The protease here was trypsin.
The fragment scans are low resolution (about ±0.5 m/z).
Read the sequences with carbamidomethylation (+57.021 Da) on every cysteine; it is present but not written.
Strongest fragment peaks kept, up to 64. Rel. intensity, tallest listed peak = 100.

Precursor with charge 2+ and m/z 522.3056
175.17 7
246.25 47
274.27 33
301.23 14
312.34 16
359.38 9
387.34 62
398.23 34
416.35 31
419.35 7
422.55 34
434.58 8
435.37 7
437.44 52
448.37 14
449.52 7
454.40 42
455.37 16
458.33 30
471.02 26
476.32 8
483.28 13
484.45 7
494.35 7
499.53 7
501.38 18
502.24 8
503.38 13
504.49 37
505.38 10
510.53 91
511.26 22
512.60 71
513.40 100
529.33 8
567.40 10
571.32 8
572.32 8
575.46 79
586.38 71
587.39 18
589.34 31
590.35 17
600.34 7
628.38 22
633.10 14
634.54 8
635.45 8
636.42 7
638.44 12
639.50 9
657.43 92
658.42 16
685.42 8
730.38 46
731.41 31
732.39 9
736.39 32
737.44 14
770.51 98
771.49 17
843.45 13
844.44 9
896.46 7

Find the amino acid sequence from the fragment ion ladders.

The neutral mass of the precursor (m/z 522.3056, 2+) is 1042.597 Da.

The y series is read from the C-terminus and starts from water plus a proton (19.018):
y1 175.17: +156.15 = R
y? 416.35: +241.18 = a mass that would fit K/Q + L/I
y? 529.33: +112.98 = L/I
y? 586.38: +57.05 = G
y? 657.43: +71.05 = A
y? 770.51: +113.08 = L/I
Subtract the last y ion from the whole peptide (MH+): 273.09 = a mass that would fit C(+57.02) + L/I, or S + W

The b series is read from the N-terminus and starts from a proton (1.007):
b2 274.27: +273.26 = a mass that would fit C(+57.02) + L/I, or S + W
b3 387.34: +113.07 = L/I
b4 458.33: +70.99 = A
b6 628.38: +170.05 = a mass that would fit A + V, or G + L/I
b7 685.42: +57.04 = G
Mass difference, last b ion to MH+ minus H2O: 340.17 = an unresolved gap

Across the two ladders, b 685.42 to the complement of y 175.17: 184.02 = a mass that would fit A + L/I, or P + S

Combined: [gap 273.26]LAGLG[gap 184.02]R. These steps give only the mass of each gap. L is written for L/I.

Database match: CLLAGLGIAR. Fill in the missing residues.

273.26 = C[Carbamidomethyl]L (calculated 273.115)
184.02 = IA (calculated 184.121)
The peptide's calculated mass is 1042.596 Da.

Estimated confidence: 99%
Labelled peaks: 513.40 = p-H2O^2; 770.51 = y8; 657.43 = y7; 586.38 = y6; 387.34 = b3; 246.25 = y2 or a2; 398.23 = y4-H2O; 274.27 = b2; 416.35 = y4; 458.33 = b4; 628.38 = b6; 587.39 = y6+i; 771.49 = y8+i; 658.42 = y7+i; 359.38 = y3 or a3; 529.33 = y5; 685.42 = b7; 600.34 = a6; 175.17 = y1